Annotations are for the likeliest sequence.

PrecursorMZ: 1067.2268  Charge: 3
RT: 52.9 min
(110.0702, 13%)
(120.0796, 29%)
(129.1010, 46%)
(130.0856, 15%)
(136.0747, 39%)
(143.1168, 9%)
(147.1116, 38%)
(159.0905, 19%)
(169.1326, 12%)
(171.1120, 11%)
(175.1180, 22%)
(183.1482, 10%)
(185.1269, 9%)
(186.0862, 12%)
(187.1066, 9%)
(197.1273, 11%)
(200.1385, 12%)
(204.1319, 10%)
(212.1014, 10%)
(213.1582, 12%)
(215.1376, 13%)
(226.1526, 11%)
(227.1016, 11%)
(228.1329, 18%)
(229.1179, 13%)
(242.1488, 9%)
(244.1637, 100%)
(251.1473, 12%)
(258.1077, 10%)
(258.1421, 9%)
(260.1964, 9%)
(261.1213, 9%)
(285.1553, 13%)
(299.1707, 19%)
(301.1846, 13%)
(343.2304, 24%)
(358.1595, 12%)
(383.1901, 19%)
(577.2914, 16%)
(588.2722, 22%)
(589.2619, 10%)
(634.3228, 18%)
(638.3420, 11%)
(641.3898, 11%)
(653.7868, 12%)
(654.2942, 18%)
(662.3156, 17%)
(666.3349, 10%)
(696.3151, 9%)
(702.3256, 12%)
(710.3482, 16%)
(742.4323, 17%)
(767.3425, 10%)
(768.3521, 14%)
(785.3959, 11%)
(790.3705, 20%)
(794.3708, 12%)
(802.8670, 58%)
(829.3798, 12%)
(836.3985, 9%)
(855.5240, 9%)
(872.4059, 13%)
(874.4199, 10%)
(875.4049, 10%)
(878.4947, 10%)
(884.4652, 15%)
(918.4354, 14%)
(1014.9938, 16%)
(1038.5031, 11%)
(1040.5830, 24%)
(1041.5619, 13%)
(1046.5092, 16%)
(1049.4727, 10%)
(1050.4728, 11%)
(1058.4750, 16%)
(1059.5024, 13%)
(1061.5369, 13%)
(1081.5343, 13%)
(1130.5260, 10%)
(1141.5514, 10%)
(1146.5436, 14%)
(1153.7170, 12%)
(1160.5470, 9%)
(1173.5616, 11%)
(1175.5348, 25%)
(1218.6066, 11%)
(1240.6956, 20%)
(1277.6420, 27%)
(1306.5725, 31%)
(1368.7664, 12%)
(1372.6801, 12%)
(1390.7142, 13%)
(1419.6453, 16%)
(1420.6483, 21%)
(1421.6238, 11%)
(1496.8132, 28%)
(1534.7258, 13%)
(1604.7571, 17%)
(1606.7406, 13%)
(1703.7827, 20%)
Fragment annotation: 147.11 = y1 +K | 244.16 = y2 +P | 343.23 = y3 +V | 641.39 = y6 +GQI | 742.43 = y7 +T | 855.52 = y8 +L | 1040.58 = y10 +NA | 1240.70 = y12 +SL | 1368.77 = y13 +Q | 1496.81 = y15 +GA | 251.15 = b2 +HI | 662.32 = b7 | 790.37 = b8 +Q | 918.44 = b9 +Q | 1046.51 = b10 +Q | 1175.53 = b11 +E | 588.27 = b11^2 | 1306.57 = b12 +M | 653.79 = b12^2 | 1419.65 = b13 +L | 710.35 = b13^2 | 767.34 = b14^2 +N | 1604.76 = b15 +A | 802.87 = b15^2 | 1703.78 = b16 +V | 1372.68 = b27^2 | 129.10 = y1-H2O | 130.09 = y1-NH3 | 226.15 = y2-H2O | 794.37 = b15-NH3^2 | 872.41 = b17-NH3^2 | 1014.99 = b20-H2O^2 | 634.32 = a7 | 1061.54 = precursor-NH3^3 | 228.13 = int AVG | 258.11 = int DAA | 285.16 = int NAV | 299.17 = int LNA | 383.19 = int IGPD | 110.07 = imm. H | 654.29 = b12^2+i | 1420.65 = b13+i
Best match: HIGPDAAQQQEMLNAVGAQSLNALTGQIVPK (prob. 99%)
Molecular formula: C137H227N41O45S; Precursor mass error: +4.1 ppm; Share of listed intensity explained: 54%; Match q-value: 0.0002; Neutral mass: 3198.659 Da; Stretches of unproven order: H1-I2, G3-A7, G17-A18, S20-L21, N22-A23, G26-Q27

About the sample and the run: Digestion was done with trypsin. Precursors were fragmented using HCD; instrument: Orbitrap Exploris 480.